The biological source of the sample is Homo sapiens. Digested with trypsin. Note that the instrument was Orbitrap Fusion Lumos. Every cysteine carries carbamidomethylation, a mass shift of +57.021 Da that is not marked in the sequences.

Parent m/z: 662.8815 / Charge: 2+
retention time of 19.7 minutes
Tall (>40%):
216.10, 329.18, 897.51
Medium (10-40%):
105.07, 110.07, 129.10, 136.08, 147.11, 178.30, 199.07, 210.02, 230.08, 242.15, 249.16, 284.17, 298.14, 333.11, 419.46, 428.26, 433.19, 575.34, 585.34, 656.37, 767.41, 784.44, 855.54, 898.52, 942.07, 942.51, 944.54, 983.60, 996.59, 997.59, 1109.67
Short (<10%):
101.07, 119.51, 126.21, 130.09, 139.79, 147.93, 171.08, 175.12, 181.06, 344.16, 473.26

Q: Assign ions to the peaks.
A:
* 147.11 = y1
* 284.17 = y2
* 585.34 = y5
* 656.37 = y6
* 784.44 = y7
* 897.51 = y8
* 996.59 = y9
* 1109.67 = y10
* 216.10 = b2
* 329.18 = b3
* 428.26 = b4
* 129.10 = y1-H2O
* 130.09 = y1-NH3
* 767.41 = y7-NH3
* 199.07 = b2-NH3
* 242.15 = int. QL
* 101.07 = Imm-Q
* 110.07 = Imm-H

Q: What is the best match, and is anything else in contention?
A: SQLVLQAISTHK
Reliability: 99%

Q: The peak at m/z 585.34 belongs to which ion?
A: The peak at m/z 585.34 is assigned to y5, which represents the last 5 residues (ISTHK), charge 1+.

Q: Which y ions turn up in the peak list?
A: y1, y2, y5, y6, y7, y8, y9 and y10.

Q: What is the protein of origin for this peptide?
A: Testis-specific H1 histone (H1-7, Q75WM6), residues 61 to 72.

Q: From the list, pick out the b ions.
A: b2, b3 and b4.